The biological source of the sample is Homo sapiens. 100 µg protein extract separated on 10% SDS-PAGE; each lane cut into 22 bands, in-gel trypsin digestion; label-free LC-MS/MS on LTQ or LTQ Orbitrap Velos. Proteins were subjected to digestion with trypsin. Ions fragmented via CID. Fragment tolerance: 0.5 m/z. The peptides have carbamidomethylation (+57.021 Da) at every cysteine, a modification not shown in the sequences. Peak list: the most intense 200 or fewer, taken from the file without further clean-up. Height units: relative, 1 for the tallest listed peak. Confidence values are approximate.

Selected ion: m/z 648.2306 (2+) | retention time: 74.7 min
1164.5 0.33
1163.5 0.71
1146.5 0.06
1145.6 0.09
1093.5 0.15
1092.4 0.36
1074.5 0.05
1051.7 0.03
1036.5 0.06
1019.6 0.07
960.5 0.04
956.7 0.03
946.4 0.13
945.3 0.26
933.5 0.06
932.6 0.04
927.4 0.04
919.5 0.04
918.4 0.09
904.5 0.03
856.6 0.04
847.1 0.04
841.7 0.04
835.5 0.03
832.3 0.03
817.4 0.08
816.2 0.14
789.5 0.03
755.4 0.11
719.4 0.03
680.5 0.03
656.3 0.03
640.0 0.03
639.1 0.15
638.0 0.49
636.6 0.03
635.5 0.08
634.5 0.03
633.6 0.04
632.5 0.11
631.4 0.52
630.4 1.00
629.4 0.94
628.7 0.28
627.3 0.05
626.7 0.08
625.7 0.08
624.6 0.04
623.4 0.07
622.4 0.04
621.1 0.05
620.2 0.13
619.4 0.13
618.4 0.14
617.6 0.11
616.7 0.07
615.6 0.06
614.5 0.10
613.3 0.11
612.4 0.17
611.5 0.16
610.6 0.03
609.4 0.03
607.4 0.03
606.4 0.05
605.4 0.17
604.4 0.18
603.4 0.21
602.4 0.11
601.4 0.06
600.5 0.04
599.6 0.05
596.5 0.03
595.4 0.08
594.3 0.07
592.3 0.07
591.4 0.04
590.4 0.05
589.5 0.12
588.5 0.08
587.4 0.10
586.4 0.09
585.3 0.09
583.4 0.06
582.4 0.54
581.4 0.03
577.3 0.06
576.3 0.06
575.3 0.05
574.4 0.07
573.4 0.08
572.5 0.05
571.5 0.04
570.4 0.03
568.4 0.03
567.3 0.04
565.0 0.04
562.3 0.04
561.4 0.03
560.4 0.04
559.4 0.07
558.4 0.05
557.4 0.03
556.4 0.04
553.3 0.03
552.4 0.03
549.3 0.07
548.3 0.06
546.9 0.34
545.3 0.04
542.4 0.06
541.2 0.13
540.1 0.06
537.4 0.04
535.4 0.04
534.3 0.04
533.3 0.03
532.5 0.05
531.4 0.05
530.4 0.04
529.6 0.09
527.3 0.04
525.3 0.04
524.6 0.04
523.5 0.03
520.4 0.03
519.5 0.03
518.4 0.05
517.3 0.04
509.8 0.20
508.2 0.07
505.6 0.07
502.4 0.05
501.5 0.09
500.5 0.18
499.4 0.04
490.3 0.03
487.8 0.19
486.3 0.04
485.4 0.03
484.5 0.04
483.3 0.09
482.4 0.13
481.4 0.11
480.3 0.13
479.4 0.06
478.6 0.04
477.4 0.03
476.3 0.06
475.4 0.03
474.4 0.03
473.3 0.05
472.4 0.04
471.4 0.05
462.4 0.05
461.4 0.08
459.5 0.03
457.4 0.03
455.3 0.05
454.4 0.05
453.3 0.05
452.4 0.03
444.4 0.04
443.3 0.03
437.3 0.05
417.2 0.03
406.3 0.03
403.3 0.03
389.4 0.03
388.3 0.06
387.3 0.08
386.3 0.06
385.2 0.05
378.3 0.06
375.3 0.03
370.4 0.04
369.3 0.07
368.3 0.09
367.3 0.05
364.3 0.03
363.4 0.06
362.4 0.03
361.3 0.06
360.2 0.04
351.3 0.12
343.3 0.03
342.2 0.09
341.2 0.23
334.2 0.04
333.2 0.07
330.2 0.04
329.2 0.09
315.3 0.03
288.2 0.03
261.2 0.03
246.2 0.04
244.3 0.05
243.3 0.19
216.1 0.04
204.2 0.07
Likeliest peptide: M[+15.9949]TEYDCEFAN (secure, 99%)
Error: -1.2 ppm; Matched intensity: 17%; Bond coverage: 7 of 9; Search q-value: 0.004; Source protein: Dermatopontin (DPT, Q07507); Residues: 191-200; Cleavage: one end was not made by the enzyme; Order not fixed by the main ion series: M1-E3
Identified fragments: 204.2 y2, 351.3 y3, 480.3 y4, 541.2 b4, 542.4 b4 isotope, 656.3 b5, 755.4 y6, 816.2 b6, 817.4 b6 isotope, 918.4 y7, 919.5 y7 isotope, 945.3 b7, 946.4 b7 isotope, 1092.4 b8, 1093.5 b8 isotope, 1145.6 b9-H2O, 1146.5 b9-H2O isotope, 1163.5 b9, 1164.5 b9 isotope